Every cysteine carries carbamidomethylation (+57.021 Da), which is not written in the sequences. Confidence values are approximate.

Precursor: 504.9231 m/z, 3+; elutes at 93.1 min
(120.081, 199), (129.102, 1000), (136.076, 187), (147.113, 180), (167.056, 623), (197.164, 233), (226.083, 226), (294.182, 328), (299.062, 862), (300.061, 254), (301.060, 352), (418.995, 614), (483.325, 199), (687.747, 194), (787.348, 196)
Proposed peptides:
1. KIIQNEGM(ox)SAMFK [low, 55%]
2. KIIQNEGMSAM(ox)FK [very low, 35%]
Too few site-determining ions to place the modification firmly.
Protein: ADP/ATP translocase (ant-1.1, O45865)
Organism: Caenorhabditis elegans
Assignments, assuming the first: y1 (147.113), y2 (294.182), y7 (787.348), b4 (483.325), y1-H2O (129.102), imm. F (120.081)

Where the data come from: Sampled organism(s): Caenorhabditis elegans. Sample conditions: material: whole animals, neuronal proteins labelled by TurboID; genotype: pkc-1(nj3) loss of function; pan-neuronal TurboID; time: young adult; extract: streptavidin-enriched proteins, total peptides. Proteins were cut into peptides with trypsin. The fragmentation method was HCD, and the measurements were made on Q Exactive HF.